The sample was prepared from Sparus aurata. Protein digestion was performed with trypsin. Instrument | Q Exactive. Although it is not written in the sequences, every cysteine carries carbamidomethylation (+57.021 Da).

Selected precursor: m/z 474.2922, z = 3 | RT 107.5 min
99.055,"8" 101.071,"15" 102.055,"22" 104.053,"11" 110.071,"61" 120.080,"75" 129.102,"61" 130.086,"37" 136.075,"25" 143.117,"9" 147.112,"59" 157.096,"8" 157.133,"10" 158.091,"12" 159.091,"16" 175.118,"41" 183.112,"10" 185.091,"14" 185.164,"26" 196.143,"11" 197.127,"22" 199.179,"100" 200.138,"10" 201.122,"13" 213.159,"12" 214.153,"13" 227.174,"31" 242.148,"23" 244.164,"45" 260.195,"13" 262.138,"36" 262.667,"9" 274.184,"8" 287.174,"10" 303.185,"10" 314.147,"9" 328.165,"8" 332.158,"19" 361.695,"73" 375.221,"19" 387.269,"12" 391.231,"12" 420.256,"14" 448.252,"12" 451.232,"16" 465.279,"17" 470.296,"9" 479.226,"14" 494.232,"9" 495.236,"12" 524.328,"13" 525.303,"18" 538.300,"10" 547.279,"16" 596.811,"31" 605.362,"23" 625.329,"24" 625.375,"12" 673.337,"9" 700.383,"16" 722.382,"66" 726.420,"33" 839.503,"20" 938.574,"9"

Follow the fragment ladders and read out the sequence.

Neutral precursor mass: 1419.855 Da, from m/z 474.2922 at charge 3+.

The y series is read from the C-terminus and starts from water plus a proton (19.018):
y1 175.118: +156.100 = R
y2 274.184: +99.066 = V
y3 387.269: +113.085 = L/I
y4 524.328: +137.059 = H
y5 625.375: +101.047 = T
y6 726.420: +101.045 = T
y7 839.503: +113.083 = L/I
y8 938.574: +99.071 = V
What is left from the last y ion to MH+: 482.29 = a gap that this step does not resolve

Putting the steps together: (482.29 Da)VLTTHLVR. This is not a full sequence. L = Leu or Ile.

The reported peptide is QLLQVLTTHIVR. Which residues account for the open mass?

482.29 = QLLQ (calculated 482.285)
Total: 1419.856 Da calculated, 1419.855 Da from the precursor.

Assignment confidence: 99%
Peak assignments: 175.12: y1; 274.18: y2; 387.27: y3; 524.33: y4; 262.67: y4^2; 625.38: y5; 726.42: y6; 839.50: y7; 420.26: y7^2; 938.57: y8; 242.15: b2; 158.09: y1-NH3; 525.30: y9-NH3^2; 465.28: b4-H2O; 101.07: a1; 214.15: a2; 110.07: imm(H)